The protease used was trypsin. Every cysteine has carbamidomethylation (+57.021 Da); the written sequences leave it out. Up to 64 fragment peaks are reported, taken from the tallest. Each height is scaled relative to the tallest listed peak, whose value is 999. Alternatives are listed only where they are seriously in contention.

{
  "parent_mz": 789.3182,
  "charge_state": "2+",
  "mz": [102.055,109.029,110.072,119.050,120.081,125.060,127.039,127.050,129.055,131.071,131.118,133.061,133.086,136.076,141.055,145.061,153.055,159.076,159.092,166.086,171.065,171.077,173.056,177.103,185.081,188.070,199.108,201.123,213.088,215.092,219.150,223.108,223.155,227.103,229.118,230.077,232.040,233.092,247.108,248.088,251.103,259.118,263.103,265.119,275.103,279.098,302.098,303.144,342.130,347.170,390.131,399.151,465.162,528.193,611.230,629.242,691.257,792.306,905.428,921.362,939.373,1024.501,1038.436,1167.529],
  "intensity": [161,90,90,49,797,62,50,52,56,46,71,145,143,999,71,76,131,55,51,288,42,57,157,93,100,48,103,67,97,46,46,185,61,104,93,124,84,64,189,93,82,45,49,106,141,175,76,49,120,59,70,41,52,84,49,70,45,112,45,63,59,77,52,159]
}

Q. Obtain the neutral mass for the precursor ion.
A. (m/z − 1.00728) × 2 = 1576.622 Da.

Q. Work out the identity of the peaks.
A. {"y(2)": 133.061, "y(3)": 248.088, "b(2)": 199.108, "b(6)": 629.242, "b(7)": 792.306, "b(8)": 939.373, "b(9)": 1038.436, "y(3)-H2O": 230.077, "b(6)-H2O": 611.230, "b(8)-H2O": 921.362, "int EDG": 302.098, "int PED": 342.130, "int PEDG": 399.151, "int DGEY": 465.162, "int PEDGE": 528.193, "int PEDGEY": 691.257, "imm. E": 102.055, "imm. F": 120.081, "imm. Y": 136.076}

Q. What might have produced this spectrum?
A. TPEDGEYFVEYDGG, 99%

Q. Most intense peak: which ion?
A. m/z 136.076 is assigned as imm. Y, that is, the immonium ion of tyrosine.

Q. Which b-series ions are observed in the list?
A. b2, b6, b7, b8 and b9.

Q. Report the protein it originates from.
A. Major urinary protein (P02761), residues 93 to 106; number of other genes with the same peptide: 8.